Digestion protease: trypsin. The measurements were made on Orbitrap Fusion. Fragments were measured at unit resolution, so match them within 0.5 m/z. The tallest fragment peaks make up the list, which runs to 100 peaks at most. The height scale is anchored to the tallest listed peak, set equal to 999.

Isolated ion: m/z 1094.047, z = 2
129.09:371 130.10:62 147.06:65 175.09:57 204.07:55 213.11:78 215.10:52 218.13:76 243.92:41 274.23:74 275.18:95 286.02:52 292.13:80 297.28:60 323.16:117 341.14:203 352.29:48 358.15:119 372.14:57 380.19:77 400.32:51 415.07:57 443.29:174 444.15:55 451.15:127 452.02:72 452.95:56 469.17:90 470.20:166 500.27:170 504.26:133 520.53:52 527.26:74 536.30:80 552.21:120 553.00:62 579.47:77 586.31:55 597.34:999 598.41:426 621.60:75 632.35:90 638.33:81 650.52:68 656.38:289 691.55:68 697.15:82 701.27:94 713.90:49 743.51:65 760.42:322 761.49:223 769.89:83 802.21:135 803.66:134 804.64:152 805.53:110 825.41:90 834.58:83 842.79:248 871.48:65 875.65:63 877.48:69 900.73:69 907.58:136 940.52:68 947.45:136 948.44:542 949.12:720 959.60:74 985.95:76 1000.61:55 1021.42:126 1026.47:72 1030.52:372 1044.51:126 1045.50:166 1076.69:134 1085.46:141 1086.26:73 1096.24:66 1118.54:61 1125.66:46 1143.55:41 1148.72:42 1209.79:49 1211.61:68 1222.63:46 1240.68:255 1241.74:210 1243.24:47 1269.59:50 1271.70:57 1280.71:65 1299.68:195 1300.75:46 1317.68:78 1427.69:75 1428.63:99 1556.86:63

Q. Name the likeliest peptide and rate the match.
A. KYPDKEGEPVHFYPGPAGAK
How sure: secure

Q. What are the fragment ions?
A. y1 at 147.06; y2 at 218.13; y5 at 443.29; y6 at 500.27; y7 at 597.34; y8 at 760.42; y9 at 907.58; y12 at 1240.68; y14²⁺ at 713.90; y16²⁺ at 842.79; y18²⁺ at 948.44; b2 at 292.13; b4 at 504.26; b5 at 632.35; b8 at 947.45; b11 at 1280.71; b12 at 1427.69; y1-H2O at 129.09; y12-H2O at 1222.63; b2-H2O at 274.23; b3-NH3 at 372.14; b9-H2O at 1026.47; y3 or b2-NH3 at 275.18; b9 or y10 at 1044.51; y5 iso1 at 444.15; y7 iso1 at 598.41; y12 iso1 at 1241.74

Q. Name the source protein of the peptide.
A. PQQ-dependent dehydrogenase, methanol/ethanol family (MSMEI_3638, I7GAC1), residues 380 to 399.

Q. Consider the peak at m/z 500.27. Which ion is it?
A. The ion y6 accounts for m/z 500.27: the last 6 residues (GPAGAK), charge 1+.

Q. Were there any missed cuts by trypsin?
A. Missed after K1 and K5; count 2.

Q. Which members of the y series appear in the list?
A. y1, y2, y5, y6, y7, y8, y9, y12, y14, y16 and y18.